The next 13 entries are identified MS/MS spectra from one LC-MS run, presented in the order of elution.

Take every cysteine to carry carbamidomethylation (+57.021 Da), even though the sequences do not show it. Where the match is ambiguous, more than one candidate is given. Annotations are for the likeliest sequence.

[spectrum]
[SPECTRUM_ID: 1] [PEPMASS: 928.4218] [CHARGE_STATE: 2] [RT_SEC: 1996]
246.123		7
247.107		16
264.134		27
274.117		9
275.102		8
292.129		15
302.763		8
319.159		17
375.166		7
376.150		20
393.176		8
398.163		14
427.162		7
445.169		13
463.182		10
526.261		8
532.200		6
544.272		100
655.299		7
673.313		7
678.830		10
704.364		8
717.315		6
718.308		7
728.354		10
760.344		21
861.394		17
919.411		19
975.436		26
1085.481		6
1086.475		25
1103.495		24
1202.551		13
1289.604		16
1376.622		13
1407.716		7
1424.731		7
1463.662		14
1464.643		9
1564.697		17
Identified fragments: 264.134 = a2+, 274.117 = b2-H2O+, 275.102 = b2-NH3+, 292.129 = b2+, 319.159 = y3+, 375.166 = b3-H2O+, 376.150 = b3-NH3+, 393.176 = b3+, 398.163 = internal PQGD, 463.182 = b4-NH3+, 526.261 = y5-H2O+, 544.272 = y5+, 655.299 = y6-H2O+, 673.313 = y6+, 760.344 = y7+, 861.394 = y8+, 919.411 = prec-H2O++, 975.436 = y9+, 1085.481 = y10-H2O+, 1086.475 = y10-NH3+, 1103.495 = y10+, 1202.551 = y11+, 1289.604 = y12+, 1376.622 = y13+, 1463.662 = y14+, 1564.697 = y15+
Match: QYTSSSVQNTSEPQGDK [almost certain]
PTMs: none
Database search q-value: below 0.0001

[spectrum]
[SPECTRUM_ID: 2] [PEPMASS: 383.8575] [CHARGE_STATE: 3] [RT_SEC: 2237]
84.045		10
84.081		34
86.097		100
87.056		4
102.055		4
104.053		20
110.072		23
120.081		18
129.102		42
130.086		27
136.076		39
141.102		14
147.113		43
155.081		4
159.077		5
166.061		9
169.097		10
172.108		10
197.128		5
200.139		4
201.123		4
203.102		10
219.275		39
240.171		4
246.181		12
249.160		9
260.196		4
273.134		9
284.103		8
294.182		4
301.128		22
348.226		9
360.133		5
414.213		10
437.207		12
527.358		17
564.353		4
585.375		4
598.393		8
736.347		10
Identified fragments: 84.081 = K-NH3 immonium, 86.097 = L/I immonium, 87.056 = N immonium, 104.053 = M immonium, 110.072 = H immonium, 129.102 = y1-H2O+, 130.086 = y1-NH3+, 136.076 = Y immonium, 147.113 = y1+, 246.181 = y2+, 249.160 = a2+, 273.134 = b4++, 301.128 = internal YH, 360.133 = internal MNN, 414.213 = b3+, 437.207 = y7++, 736.347 = y6+
Match: LYHMNNMVK [almost certain]
PTMs: none
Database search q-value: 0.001

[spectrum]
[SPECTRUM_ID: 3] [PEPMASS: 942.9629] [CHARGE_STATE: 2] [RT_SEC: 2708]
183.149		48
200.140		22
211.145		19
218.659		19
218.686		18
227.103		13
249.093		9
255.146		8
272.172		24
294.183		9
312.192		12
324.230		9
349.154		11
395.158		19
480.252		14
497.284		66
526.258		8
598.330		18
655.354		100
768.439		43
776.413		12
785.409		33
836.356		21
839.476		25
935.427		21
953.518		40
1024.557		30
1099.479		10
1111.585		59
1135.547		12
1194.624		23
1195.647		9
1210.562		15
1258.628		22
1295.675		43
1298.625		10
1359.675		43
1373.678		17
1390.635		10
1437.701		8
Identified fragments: 183.149 = internal PI-CO, 211.145 = internal PI, 227.103 = internal EP, 249.093 = internal TM[+15.9949], 255.146 = y2-NH3+, 272.172 = y2+, 294.183 = internal PIT-H2O, 312.192 = internal PIT, 395.158 = b4-H2O+, 497.284 = y4+, 526.258 = b5+, 598.330 = y5+, 655.354 = y6+, 768.439 = y7+, 785.409 = y15++, 839.476 = y8+, 953.518 = y9+, 1024.557 = y10+, 1099.479 = b11-H2O+, 1111.585 = y11+, 1194.624 = y12-CH4SO+, 1258.628 = y12+, 1295.675 = y13-CH4SO+, 1359.675 = y13+
Match: EGEPITM[+15.9949]SANAIGTPQPR [almost certain]
PTMs: oxidation on M7
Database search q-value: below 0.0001

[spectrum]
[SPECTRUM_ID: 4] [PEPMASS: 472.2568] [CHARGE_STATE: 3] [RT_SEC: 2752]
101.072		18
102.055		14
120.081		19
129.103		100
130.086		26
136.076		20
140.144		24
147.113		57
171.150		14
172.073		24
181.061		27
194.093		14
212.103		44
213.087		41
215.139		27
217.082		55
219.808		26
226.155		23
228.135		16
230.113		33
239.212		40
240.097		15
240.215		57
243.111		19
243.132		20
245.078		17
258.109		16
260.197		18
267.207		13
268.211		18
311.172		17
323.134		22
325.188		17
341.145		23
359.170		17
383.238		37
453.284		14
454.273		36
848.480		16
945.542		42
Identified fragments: 101.072 = Q immonium, 102.055 = E immonium, 129.103 = y1-H2O+, 130.086 = y1-NH3+, 136.076 = Y immonium, 147.113 = y1+, 217.082 = a2+, 245.078 = b2+, 260.197 = y2+, 945.542 = y8+
Match: DEPKPPSIQYIK [highly likely]
PTMs: none
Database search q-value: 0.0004

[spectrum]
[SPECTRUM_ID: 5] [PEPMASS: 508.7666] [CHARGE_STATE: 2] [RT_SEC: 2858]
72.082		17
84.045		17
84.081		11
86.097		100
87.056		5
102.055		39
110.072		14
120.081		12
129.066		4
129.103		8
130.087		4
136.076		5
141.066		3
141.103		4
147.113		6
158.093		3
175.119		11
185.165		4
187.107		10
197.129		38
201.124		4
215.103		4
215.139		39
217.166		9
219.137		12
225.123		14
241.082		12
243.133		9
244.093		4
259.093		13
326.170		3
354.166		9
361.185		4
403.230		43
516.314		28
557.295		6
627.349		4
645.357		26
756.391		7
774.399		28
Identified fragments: 84.045 = E-H2O immonium, 86.097 = L/I immonium, 102.055 = a1+, 158.093 = y1-NH3+, 175.119 = y1+, 215.139 = a2+, 225.123 = b2-H2O+, 241.082 = internal EE-H2O, 243.133 = b2+, 259.093 = internal EE, 354.166 = b3-H2O+, 516.314 = y4+, 627.349 = y5-H2O+, 645.357 = y5+, 756.391 = y6-H2O+, 774.399 = y6+
Match: ELEEDILR [almost certain]
PTMs: none
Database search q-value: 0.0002

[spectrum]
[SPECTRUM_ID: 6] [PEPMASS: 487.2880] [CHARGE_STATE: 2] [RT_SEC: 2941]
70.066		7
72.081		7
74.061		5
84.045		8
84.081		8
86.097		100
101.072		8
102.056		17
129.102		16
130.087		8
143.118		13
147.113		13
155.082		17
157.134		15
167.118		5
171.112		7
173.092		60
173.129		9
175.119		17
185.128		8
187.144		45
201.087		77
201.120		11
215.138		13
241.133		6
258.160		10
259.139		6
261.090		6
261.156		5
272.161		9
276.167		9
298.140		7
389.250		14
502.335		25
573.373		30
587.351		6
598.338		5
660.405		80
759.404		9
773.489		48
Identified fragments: 74.061 = T immonium, 84.045 = E-H2O immonium, 86.097 = L/I immonium, 102.056 = E immonium, 157.134 = internal AL-CO, 173.092 = a2+, 175.119 = y1+, 185.128 = internal AL, 187.144 = internal IT-CO, 201.087 = b2+, 215.138 = internal IT, 258.160 = y2-H2O+, 259.139 = y2-NH3+, 272.161 = internal LSA, 276.167 = y2+, 389.250 = y3+, 502.335 = y4+, 573.373 = y5+, 660.405 = y6+, 773.489 = y7+
Match: AELSALITR [almost certain]
PTMs: none
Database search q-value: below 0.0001

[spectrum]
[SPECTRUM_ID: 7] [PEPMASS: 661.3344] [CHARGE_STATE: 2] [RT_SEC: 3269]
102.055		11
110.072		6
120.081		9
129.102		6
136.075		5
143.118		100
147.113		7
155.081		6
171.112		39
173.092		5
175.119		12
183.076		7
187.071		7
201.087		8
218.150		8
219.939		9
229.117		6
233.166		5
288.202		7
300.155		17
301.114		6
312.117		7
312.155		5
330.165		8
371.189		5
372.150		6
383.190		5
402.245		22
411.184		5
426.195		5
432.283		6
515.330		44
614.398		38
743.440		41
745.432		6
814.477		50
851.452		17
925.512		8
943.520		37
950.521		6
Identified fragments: 102.055 = E immonium, 120.081 = F immonium, 129.102 = y1-H2O+, 147.113 = y1+, 187.071 = b2+, 301.114 = b3+, 372.150 = b4+, 851.452 = y7+, 950.521 = y8+
Match: GENAVFEVELSK [highly likely]
PTMs: none
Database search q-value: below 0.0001

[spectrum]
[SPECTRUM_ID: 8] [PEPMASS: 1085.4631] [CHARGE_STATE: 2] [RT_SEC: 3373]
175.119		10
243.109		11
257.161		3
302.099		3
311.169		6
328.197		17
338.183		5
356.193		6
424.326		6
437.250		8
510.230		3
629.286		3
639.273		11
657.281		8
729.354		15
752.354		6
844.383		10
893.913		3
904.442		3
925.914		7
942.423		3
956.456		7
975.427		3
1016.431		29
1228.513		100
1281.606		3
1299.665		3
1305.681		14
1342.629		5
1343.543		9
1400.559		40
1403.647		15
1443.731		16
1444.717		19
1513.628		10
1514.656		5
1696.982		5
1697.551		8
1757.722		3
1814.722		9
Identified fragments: 175.119 = y1+, 243.109 = b4+, 302.099 = internal GDE, 328.197 = a5+, 338.183 = y2+, 356.193 = b5+, 437.250 = y3+, 510.230 = b7-H2O+, 629.286 = a8+, 639.273 = b8-H2O+, 657.281 = b8+, 729.354 = y5+, 752.354 = b9-H2O+, 844.383 = y6+, 942.423 = b11+, 1016.431 = y8+, 1228.513 = y10+, 1343.543 = y11+, 1400.559 = y12+, 1513.628 = y13+, 1757.722 = y15+, 1814.722 = y16+
Match: AGGGIGDEIGDPDGDDYEVYR [almost certain]
PTMs: none
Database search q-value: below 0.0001

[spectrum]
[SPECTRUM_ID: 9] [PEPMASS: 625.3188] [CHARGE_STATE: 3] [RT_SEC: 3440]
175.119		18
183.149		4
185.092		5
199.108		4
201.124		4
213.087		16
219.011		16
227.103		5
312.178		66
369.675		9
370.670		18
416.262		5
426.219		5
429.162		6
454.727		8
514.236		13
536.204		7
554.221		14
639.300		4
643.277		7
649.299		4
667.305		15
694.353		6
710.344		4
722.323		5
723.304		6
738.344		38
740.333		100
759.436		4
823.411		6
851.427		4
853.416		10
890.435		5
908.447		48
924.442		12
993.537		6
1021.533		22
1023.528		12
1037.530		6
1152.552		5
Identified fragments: 175.119 = y1+, 199.108 = internal PE-CO, 227.103 = internal PE, 312.178 = y2+, 369.675 = b7++, 370.670 = y6++, 426.219 = b8++, 429.162 = internal PESD, 454.727 = b9++, 514.236 = y4+, 554.221 = b5+, 643.277 = y5+, 649.299 = b6-H2O+, 667.305 = b6+, 710.344 = a7+, 722.323 = y6-H2O+, 723.304 = y6-NH3+, 738.344 = b7+, 740.333 = y6+, 851.427 = b8+, 853.416 = y7+, 890.435 = b9-H2O+, 908.447 = b9+, 993.537 = a10+, 1021.533 = b10+, 1023.528 = y9+
Match: HSDVDIALGLIPESDHR [almost certain]
PTMs: none
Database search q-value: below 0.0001

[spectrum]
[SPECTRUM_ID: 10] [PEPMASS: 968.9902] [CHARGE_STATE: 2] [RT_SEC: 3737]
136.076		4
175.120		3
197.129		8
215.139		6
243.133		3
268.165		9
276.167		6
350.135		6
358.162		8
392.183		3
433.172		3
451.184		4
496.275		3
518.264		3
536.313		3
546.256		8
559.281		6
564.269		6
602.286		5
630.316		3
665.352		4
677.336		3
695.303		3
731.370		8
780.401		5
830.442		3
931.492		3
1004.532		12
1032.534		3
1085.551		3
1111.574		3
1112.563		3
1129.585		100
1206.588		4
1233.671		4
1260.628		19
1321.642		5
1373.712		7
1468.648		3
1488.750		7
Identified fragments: 136.076 = Y immonium, 175.120 = y1+, 197.129 = b2-H2O+, 215.139 = b2+, 268.165 = b3-H2O+, 276.167 = y2+, 350.135 = internal AYD, 392.183 = internal YDL, 451.184 = internal TAYD, 546.256 = b5-H2O+, 559.281 = y5+, 564.269 = b5+, 630.316 = y6+, 731.370 = y7+, 830.442 = y8+, 931.492 = y9+, 1032.534 = y10+, 1111.574 = y11-H2O+, 1112.563 = y11-NH3+, 1129.585 = y11+, 1260.628 = y12+, 1373.712 = y13+, 1488.750 = y14+
Match: LTAYDLMPTTVTAGPETR [almost certain]
PTMs: none
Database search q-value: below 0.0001

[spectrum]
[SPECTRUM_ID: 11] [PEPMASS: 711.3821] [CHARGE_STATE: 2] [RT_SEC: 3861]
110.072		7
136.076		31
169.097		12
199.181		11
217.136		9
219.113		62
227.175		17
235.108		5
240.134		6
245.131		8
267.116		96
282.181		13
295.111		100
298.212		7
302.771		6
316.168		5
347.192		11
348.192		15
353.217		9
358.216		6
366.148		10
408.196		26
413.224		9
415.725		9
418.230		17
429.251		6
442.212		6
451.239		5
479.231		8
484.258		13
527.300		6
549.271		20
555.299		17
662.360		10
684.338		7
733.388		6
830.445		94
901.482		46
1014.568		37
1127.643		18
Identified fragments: 136.076 = Y immonium, 169.097 = internal AP, 199.181 = internal IL-CO, 217.136 = internal MI-CO, 227.175 = internal IL, 240.134 = internal APA, 245.131 = internal MI, 267.116 = a2+, 282.181 = internal LAP, 295.111 = b2+, 298.212 = internal ILA, 316.168 = internal AIM, 347.192 = y3+, 353.217 = internal LAPA, 358.216 = internal MIL, 408.196 = b3+, 413.224 = internal PAIM, 415.725 = y8++, 418.230 = y4+, 429.251 = internal MILA, 451.239 = y9++, 484.258 = internal PAIMA, 549.271 = y5+, 555.299 = internal PAIMAA, 662.360 = y6+, 733.388 = y7+, 830.445 = y8+, 901.482 = y9+, 1014.568 = y10+, 1127.643 = y11+
Match: YMILAPAIMAAEK [almost certain]
PTMs: none
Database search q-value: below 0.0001

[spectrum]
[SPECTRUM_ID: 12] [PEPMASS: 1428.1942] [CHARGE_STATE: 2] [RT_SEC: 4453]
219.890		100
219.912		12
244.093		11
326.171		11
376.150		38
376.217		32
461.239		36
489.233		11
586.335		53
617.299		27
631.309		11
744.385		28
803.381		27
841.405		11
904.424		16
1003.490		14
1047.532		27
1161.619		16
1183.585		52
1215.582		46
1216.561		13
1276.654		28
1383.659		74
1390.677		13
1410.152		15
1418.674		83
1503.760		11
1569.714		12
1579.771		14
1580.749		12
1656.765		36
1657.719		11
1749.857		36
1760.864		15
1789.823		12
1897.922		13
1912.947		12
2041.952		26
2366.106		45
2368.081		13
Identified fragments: 617.299 = y5+, 631.309 = b6+, 744.385 = b7+, 803.381 = y6+, 841.405 = b8-H2O+, 904.424 = y7+, 1003.490 = y8+, 1215.582 = y10+, 1383.659 = y12+, 1569.714 = y14+, 1656.765 = y15+
Match: SGEPIFLDINISGEPAPDVTWNQNNK [highly likely]
PTMs: none
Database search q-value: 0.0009

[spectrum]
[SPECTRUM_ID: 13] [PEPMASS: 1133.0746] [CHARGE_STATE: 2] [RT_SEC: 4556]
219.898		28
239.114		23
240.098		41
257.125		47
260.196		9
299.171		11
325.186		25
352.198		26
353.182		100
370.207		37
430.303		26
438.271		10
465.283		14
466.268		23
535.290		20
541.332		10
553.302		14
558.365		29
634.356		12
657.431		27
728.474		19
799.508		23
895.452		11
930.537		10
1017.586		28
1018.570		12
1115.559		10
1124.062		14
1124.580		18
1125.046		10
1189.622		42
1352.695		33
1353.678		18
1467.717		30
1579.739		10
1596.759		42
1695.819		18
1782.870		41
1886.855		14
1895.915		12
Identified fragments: 239.114 = b2-H2O+, 240.098 = b2-NH3+, 257.125 = b2+, 260.196 = y2+, 299.171 = internal AVQ, 352.198 = b3-H2O+, 353.182 = b3-NH3+, 370.207 = b3+, 430.303 = y4+, 465.283 = b4-H2O+, 466.268 = b4-NH3+, 541.332 = y5-NH3+, 553.302 = b5-NH3+, 558.365 = y5+, 657.431 = y6+, 728.474 = y7+, 799.508 = y8+, 895.452 = b8-H2O+, 930.537 = y9+, 1017.586 = y10+, 1115.559 = b10-H2O+, 1124.062 = prec-H2O++, 1124.580 = prec-NH3++, 1189.622 = y12+, 1352.695 = y13+, 1467.717 = y14+, 1579.739 = y15-NH3+, 1596.759 = y15+, 1695.819 = y16+, 1782.870 = y17+, 1895.915 = y18+
Match: QQLLSVEDYGDSMAAVQGLLK [almost certain]
PTMs: none
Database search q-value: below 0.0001

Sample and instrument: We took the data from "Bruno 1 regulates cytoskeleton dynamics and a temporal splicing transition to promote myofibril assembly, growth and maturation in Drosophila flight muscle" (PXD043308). This one is from Drosophila melanogaster. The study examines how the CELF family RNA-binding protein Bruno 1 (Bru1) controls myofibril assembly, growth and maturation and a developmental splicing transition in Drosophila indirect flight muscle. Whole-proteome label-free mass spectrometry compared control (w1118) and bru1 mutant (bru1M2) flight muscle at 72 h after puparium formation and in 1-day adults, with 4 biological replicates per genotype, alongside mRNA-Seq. Proteolysis was carried out with trypsin. The instrument was Q Exactive HF, and the fragmentation method was HCD.